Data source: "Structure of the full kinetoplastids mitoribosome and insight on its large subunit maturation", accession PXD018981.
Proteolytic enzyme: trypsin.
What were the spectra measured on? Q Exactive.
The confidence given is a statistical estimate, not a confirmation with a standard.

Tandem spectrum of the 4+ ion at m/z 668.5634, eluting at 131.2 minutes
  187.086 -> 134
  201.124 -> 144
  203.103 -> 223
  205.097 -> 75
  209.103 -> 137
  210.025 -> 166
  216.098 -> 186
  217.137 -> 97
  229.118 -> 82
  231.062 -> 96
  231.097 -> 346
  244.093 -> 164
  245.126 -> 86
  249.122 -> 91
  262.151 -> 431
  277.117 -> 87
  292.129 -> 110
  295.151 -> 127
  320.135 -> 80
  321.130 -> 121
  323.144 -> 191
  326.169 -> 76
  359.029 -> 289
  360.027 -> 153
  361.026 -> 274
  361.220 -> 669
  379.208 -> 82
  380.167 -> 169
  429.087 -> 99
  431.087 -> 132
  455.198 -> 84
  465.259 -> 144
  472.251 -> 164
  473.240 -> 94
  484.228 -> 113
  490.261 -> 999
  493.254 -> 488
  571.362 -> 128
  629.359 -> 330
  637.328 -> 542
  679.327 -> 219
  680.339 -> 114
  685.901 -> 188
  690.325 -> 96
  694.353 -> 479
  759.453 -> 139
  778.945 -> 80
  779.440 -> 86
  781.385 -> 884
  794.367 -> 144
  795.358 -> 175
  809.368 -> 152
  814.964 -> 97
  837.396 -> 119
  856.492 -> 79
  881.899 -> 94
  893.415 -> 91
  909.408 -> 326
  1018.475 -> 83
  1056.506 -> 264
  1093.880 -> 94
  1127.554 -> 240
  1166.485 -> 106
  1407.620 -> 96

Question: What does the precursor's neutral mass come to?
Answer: 2670.224 Da, obtained as 4 × (m/z − 1.00728).

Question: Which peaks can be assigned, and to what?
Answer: 262.15: y2+ | 361.22: y3+ | 490.26: y4+ | 637.33: y5+ | 694.35: y6+ | 781.39: y7+ | 1056.51: y9+ | 1127.55: y10+ | 323.14: b4+ | 380.17: b5+ | 493.25: b6+ | 679.33: b7+ | 794.37: b8+ | 455.20: b9++ | 1166.49: b11+ | 1407.62: b13+ | 881.90: b16++ | 245.13: y2-NH3+ | 472.25: y4-H2O+ | 473.24: y4-NH3+ | 295.15: a4+ | 465.26: a6+ | 201.12: internal EV-CO | 205.10: internal GF | 209.10: internal HA | 216.10: internal QS | 229.12: internal EV | 231.06: internal DD | 244.09: internal DQ | 249.12: internal FE-CO | 277.12: internal FE | 292.13: internal SGF | 379.21: internal LQH | 484.23: internal QHAF

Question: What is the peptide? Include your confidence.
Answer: AGGHGLWDDQELQHAFQSGFEVSR
ID confidence: 0.99
Alternative assignments: none found

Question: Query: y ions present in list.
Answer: y2, y3, y4, y5, y6, y7, y9 and y10.

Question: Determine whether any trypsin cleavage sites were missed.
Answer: No missed sites.

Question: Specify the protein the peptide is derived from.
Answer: tRNA pseudouridine synthase A-like protein (LtaPh_1909300, A0A640KFM5, Leishmania tarentolae), residues 609 to 632.